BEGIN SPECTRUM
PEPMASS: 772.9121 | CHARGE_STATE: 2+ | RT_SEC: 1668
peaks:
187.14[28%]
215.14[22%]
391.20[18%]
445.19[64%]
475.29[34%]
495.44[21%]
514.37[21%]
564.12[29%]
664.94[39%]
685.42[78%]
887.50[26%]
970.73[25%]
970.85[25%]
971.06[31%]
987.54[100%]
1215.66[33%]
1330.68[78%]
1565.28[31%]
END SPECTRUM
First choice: TLDDLTNSPISQLK
Reliability: 0.90
Molecular formula: C66H113N17O25
Monoisotopic mass: 1543.8094 Da
Share of listed intensity explained: 62%
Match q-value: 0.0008
Protein: Clathrin heavy chain (SS50377_14164, V6LQ88)
Residues: 1705-1718
Protein's organism: Spironucleus salmonicida
Order taken from the database: T1-L2, T6-S8, P9-I10, S11-K14
Fragment assignments:
| m/z | ion |
|---|---|
| 987.54 | y9 |
| 1330.68 | y12 |
| 685.42 | y6 |
| 445.19 | b4 |
| 475.29 | y4 |
| 1215.66 | y11 |
| 187.14 | a2 |
| 215.14 | b2 |

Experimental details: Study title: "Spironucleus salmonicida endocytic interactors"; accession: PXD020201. The origin of the sample is Spironucleus salmonicida. Experimental condition: extract: native anti-HA co-immunoprecipitation eluate. Digestion of the proteins employed trypsin. Spectrometer: Orbitrap Fusion Lumos.